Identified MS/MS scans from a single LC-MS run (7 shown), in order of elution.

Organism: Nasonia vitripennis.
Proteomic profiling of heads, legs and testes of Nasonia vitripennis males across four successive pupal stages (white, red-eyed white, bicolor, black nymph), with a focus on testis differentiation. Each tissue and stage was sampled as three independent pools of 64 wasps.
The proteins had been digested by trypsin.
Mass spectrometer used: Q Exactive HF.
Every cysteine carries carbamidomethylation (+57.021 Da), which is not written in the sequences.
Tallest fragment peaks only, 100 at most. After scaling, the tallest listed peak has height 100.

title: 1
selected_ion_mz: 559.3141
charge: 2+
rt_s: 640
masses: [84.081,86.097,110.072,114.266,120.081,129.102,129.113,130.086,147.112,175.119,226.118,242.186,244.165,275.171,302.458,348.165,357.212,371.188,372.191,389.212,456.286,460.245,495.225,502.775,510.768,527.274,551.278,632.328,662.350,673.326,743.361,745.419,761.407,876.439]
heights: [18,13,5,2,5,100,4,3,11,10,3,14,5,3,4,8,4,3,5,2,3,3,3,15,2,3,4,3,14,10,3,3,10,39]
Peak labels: 147.112 y1+, 275.171 y2+, 389.212 y3+, 460.245 y4+, 662.350 y6+, 761.407 y7+, 876.439 y8+, 502.775 y9++, 242.186 b2+, 357.212 b3+, 456.286 b4+, 129.102 y1-H2O+, 130.086 y1-NH3+, 372.191 y3-NH3+, 84.081 immonium K-NH3, 86.097 immonium L/I
Candidate peptides:
1) LKDVTTANQK: near certain
Precursor neutral mass: 1116.614 Da

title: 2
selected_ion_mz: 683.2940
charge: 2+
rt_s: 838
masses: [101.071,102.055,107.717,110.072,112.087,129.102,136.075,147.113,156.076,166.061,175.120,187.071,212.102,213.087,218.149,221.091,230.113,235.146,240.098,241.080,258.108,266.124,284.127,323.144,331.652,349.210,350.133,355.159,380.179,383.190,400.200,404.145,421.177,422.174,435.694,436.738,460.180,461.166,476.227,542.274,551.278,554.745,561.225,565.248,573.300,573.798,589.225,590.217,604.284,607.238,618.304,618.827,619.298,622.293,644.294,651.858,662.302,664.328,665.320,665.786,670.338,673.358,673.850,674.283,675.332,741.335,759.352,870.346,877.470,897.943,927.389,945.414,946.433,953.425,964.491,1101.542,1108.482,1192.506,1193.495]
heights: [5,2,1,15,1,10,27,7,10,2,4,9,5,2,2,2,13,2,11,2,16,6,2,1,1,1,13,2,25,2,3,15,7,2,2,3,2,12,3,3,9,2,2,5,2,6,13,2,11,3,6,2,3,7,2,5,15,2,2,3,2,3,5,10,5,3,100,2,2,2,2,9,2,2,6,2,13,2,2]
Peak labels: 156.076 y1+, 565.248 y5+, 662.302 y6+, 331.652 y6++, 759.352 y7+, 380.179 y7++, 945.414 y9+, 1108.482 y10+, 554.745 y10++, 258.108 b2+, 421.177 b3+, 607.238 b5+, 266.124 y2-H2O+, 644.294 y6-H2O+, 323.144 y6-NH3++, 741.335 y7-H2O+, 435.694 y8-H2O++, 240.098 b2-H2O+, 241.080 b2-NH3+, 404.145 b3-NH3+, 460.180 b4-H2O+, 461.166 b4-NH3+, 589.225 b5-H2O+, 927.389 b9-H2O+, 1192.506 b11-H2O+, 1193.495 b11-NH3+, 101.071 a1+, 230.113 a2+, 674.283 prec-H2O++, 187.071 int(GE), 221.091 int(YG), 350.133 int(EYG), 476.227 int(PPSGH), 604.284 int(PPSGHQ), 102.055 immonium E, 110.072 immonium H, 136.075 immonium Y
Candidate peptides:
1) QEYGEPPSGHQH: near certain
Species: Nasonia vitripennis
Precursor neutral mass: 1364.573 Da

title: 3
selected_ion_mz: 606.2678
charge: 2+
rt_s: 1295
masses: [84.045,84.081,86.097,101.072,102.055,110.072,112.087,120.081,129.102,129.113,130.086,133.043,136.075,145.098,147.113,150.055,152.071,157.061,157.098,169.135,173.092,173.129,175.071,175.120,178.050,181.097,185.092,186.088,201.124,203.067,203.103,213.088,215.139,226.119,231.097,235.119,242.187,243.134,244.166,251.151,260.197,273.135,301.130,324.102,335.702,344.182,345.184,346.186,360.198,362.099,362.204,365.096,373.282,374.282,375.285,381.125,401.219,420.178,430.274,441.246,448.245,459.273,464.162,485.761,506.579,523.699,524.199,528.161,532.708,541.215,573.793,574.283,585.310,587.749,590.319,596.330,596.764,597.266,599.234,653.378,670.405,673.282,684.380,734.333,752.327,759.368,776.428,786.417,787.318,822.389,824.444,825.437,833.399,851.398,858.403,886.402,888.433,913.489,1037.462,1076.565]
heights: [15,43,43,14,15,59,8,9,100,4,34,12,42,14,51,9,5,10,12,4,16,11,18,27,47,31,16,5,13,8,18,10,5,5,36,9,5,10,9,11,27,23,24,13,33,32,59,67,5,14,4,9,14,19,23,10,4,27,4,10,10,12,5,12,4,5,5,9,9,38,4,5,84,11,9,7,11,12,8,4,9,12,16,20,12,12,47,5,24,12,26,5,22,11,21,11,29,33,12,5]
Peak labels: 175.120 y1+, 360.198 y4+, 585.310 y6+, 684.380 y7+, 888.433 y9+, 324.102 b2+, 381.125 b3+, 528.161 b4+, 824.444 y9-CH4SO+, 464.162 b4-CH4SO+, 597.266 prec-H2O++, 84.045 immonium Q-NH3, 101.072 immonium Q, 112.087 immonium R-NH3, 129.113 immonium R, 133.043 immonium C(cam), 136.075 immonium Y
Candidate peptides:
1) YCGM[+15.9949]VPQGAGR: very likely
Species: Nasonia vitripennis
Precursor neutral mass: 1210.521 Da

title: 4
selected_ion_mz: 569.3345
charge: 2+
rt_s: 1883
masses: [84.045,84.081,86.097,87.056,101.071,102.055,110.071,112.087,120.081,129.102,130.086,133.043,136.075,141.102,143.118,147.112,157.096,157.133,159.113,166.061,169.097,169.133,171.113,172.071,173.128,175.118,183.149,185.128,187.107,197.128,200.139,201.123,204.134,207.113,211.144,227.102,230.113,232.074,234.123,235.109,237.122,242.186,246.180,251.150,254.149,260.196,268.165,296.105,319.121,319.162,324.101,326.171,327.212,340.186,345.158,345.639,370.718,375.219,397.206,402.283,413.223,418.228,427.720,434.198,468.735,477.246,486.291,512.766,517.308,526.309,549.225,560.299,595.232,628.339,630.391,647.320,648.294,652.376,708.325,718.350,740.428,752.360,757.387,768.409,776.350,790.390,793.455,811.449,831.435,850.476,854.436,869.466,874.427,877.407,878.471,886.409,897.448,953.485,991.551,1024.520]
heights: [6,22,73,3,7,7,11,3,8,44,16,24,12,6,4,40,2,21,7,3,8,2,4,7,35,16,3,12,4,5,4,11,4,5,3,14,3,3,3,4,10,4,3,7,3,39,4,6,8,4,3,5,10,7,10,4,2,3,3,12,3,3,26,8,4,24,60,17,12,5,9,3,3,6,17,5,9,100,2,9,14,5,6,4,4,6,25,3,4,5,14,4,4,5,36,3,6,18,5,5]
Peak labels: 147.112 y1+, 260.196 y2+, 486.291 y4+, 811.449 y7+, 171.113 b2+, 327.212 b3+, 652.376 b6+, 375.219 b7++, 878.471 b8+, 991.551 b9+, 129.102 y1-H2O+, 130.086 y1-NH3+, 242.186 y2-H2O+, 143.118 a2+, 850.476 a8+, 326.171 int(PLD), 340.186 int(PEI), 84.045 immonium E-H2O, 84.081 immonium K-NH3, 86.097 immonium L/I, 102.055 immonium E, 112.087 immonium R-NH3
Candidate peptides:
1) AVRPLDPEIK: near certain
Species: Nasonia vitripennis
Precursor neutral mass: 1136.654 Da
Likely also present: LACYIDKVR (2+), giving 175.118 y1+, 185.128 b2+, 345.158 b3+, 402.283 y3+, 517.308 y4+, 630.391 y5+, 793.455 y6+, 953.485 y7+, 1024.520 y8+

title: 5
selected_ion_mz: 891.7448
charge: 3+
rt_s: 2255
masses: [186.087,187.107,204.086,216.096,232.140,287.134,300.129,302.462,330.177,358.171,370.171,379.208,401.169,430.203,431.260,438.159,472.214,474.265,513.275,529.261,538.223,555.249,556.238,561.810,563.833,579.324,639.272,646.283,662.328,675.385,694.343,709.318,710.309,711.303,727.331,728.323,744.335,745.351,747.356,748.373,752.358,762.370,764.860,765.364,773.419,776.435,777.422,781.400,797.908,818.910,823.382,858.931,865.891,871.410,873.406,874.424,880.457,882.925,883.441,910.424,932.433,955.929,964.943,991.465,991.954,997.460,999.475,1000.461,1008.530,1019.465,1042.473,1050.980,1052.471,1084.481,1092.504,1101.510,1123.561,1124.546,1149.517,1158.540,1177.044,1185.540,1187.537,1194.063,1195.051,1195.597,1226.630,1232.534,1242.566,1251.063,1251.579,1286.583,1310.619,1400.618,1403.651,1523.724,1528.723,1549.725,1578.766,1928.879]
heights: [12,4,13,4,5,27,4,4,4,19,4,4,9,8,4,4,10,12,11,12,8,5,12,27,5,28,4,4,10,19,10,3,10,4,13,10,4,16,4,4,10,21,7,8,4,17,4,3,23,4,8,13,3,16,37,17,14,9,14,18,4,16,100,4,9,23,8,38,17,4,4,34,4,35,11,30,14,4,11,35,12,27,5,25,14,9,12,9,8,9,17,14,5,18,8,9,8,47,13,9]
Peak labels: 232.140 y2+, 379.208 y3+, 579.324 y5+, 694.343 y6+, 823.382 y7+, 910.424 y8+, 997.460 y9+, 1084.481 y10+, 1185.540 y11+, 1286.583 y12+, 1400.618 y13+, 1528.723 y14+, 764.860 y14++, 865.891 y16++, 1928.879 y18+, 964.943 y18++, 1000.461 y19++, 1050.980 y20++, 1101.510 y21++, 1158.540 y22++, 1194.063 y23++, 1251.063 y24++, 287.134 b3+, 358.171 b4+, 472.214 b5+, 745.351 b8+, 955.929 y18-H2O++, 991.465 y19-H2O++, 991.954 y19-NH3++, 1042.473 y20-NH3++, 1092.504 y21-H2O++, 1149.517 y22-H2O++, 1242.566 y24-NH3++, 555.249 b6-H2O+, 556.238 b6-NH3+, 727.331 b8-H2O+, 728.323 b8-NH3+, 873.406 b18-H2O++, 330.177 a4+, 186.087 int(AN), 216.096 int(NT), 300.129 int(NAN), 401.169 int(PTSD), 529.261 int(PTSDK), 765.364 y14++ iso1
Candidate peptides:
1) TANANTTAPTSDKNTTSSSEDSLFGR: near certain
Species: Nasonia vitripennis
Precursor neutral mass: 2672.213 Da
Likely also present: FLAEEADKKYDEVAR (2+), giving 474.265 y4+, 752.358 y6+, 1195.597 b10+, 1310.619 b11+, 1523.724 y13+

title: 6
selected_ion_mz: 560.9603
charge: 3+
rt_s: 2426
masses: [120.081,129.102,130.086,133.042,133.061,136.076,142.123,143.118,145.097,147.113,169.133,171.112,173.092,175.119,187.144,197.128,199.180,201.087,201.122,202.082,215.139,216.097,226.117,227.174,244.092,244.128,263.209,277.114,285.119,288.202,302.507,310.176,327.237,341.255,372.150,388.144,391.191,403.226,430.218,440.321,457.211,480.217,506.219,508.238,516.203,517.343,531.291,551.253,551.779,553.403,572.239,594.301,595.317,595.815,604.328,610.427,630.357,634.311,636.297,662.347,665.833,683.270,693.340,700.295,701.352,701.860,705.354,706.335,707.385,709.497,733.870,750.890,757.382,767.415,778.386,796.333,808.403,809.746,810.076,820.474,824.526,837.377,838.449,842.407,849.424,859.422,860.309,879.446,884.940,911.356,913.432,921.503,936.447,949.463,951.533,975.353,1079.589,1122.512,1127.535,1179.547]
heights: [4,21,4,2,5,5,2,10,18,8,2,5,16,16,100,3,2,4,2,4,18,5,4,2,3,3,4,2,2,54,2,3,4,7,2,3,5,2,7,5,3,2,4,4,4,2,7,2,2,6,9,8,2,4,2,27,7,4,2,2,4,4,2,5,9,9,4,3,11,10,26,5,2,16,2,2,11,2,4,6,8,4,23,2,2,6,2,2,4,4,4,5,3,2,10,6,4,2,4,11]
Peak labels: 175.119 y1+, 288.202 y2+, 403.226 y3+, 531.291 y4+, 630.357 y5+, 767.415 y6+, 838.449 y7+, 951.533 y8+, 1079.589 y9+, 604.328 y10++, 705.354 y12++, 733.870 y13++, 215.139 b2+, 595.317 y10-H2O++, 595.815 y10-NH3++, 197.128 b2-H2O+, 187.144 a2+, 143.118 int(LG-CO), 171.112 int(LG), 216.097 int(DQ-CO), 244.092 int(DQ), 372.150 int(DQQ), 388.144 int(GSDQ), 480.217 int(HVQD)
Candidate peptides:
1) TLGSDQQIAHVQDIR: near certain
Species: Nasonia vitripennis
Precursor neutral mass: 1679.859 Da

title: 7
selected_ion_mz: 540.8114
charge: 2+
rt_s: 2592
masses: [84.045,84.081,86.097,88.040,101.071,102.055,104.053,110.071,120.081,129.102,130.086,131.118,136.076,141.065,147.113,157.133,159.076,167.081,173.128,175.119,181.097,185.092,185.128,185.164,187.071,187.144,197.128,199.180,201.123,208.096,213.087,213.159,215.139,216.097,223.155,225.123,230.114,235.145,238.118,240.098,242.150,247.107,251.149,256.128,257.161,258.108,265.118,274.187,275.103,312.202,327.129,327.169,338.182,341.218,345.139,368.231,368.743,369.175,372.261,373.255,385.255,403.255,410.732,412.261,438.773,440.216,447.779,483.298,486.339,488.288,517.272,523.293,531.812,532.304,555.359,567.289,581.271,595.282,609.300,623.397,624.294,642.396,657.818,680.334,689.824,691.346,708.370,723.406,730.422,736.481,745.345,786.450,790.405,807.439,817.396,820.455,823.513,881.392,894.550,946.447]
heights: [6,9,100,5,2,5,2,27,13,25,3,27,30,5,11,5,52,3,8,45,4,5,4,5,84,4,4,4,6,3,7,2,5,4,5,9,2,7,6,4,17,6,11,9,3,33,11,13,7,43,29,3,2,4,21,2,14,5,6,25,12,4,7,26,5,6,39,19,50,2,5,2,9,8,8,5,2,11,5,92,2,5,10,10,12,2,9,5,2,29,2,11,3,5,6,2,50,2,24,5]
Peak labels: 175.119 y1+, 274.187 y2+, 373.255 y3+, 486.339 y4+, 623.397 y5+, 312.202 y5++, 736.481 y6+, 368.743 y6++, 823.513 y7+, 412.261 y7++, 894.550 y8+, 447.779 y8++, 483.298 y9++, 187.071 b2+, 258.108 b3+, 345.139 b4+, 595.282 b6+, 708.370 b7+, 807.439 b8+, 257.161 y2-NH3+, 403.255 y7-H2O++, 438.773 y8-H2O++, 240.098 b3-H2O+, 327.129 b4-H2O+, 440.216 b5-H2O+, 88.040 a1+, 159.076 a2+, 230.114 a3+, 567.289 a6+, 173.128 int(SL-CO), 185.164 int(LV-CO), 201.123 int(SL), 213.159 int(LV), 223.155 int(LH-CO), 251.149 int(LH), 338.182 int(SLH), 86.097 immonium L/I, 110.071 immonium H
Candidate peptides:
1) DAASLHLVVR: near certain
Species: Nasonia vitripennis
Precursor neutral mass: 1079.608 Da